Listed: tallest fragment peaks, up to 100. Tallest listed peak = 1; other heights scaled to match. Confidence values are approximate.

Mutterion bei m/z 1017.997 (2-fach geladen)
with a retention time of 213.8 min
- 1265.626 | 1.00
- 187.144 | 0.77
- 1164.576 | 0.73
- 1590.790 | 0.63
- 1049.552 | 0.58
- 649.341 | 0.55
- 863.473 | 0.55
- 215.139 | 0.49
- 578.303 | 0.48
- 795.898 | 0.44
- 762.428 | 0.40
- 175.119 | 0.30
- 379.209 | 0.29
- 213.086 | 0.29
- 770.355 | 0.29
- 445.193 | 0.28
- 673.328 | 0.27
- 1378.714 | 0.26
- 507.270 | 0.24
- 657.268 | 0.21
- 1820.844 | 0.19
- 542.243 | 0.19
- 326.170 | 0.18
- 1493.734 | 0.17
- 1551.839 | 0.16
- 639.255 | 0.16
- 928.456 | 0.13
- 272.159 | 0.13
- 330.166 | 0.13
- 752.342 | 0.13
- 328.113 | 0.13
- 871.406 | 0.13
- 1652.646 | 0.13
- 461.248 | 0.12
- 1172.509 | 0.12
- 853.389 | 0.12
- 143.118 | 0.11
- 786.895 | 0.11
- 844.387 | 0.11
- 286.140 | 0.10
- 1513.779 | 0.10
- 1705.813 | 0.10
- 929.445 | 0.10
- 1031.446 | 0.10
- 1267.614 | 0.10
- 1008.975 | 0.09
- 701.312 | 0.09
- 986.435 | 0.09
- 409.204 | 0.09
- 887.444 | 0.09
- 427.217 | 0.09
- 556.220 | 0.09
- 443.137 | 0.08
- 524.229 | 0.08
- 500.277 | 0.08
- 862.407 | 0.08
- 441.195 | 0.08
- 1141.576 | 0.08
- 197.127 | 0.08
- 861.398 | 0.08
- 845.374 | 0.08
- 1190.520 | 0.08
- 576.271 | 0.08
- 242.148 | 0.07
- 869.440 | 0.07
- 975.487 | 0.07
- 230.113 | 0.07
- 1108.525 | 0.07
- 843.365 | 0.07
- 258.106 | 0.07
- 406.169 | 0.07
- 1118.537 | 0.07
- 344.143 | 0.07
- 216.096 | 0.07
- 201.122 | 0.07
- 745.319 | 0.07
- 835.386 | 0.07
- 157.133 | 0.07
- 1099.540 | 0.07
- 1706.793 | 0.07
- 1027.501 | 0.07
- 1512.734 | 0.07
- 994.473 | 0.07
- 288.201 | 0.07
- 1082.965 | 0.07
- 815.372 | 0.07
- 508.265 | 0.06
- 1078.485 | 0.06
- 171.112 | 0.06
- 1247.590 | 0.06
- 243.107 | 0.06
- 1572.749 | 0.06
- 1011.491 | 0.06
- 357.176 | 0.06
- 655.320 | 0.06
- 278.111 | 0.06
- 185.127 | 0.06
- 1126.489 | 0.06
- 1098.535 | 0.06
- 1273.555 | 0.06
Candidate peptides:
1) TLDDPDLTDWTLAAQGFR, 90%
PTMs: none; Elemental formula: C90H135N23O31; Intensity explained: 69%; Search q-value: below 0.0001
Ion assignments: 157.133 = internal-LA-CO, 175.119 = y(1), 185.127 = internal-LA, 187.144 = a(2), 197.127 = b(2)-H2O, 213.086 = internal-DP, 215.139 = b(2), 326.170 = internal-PDL, 328.113 = internal-DDP, 330.166 = b(3), 344.143 = internal-LDD, 379.209 = y(3), 427.217 = internal-PDLT, 441.195 = internal-LDDP, 445.193 = b(4), 507.270 = y(4), 524.229 = b(5)-H2O, 542.243 = b(5), 578.303 = y(5), 649.341 = y(6), 657.268 = b(6), 752.342 = b(7)-H2O, 762.428 = y(7), 770.355 = b(7), 786.895 = y(14)-H2O^2, 795.898 = y(14)^2, 853.389 = b(8)-H2O, 863.473 = y(8), 871.406 = b(8), 986.435 = b(9), 1049.552 = y(9), 1164.576 = y(10), 1172.509 = b(10), 1265.626 = y(11), 1273.555 = b(11), 1378.714 = y(12), 1493.734 = y(13), 1590.790 = y(14), 1705.813 = y(15), 1820.844 = y(16)

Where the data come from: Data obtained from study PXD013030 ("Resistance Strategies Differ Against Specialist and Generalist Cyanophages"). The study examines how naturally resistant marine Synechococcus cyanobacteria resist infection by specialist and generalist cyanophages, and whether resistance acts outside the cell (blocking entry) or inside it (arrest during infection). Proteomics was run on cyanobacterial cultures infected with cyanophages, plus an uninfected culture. Proteins were digested with trypsin. How were the spectra acquired? On Q Exactive, using HCD.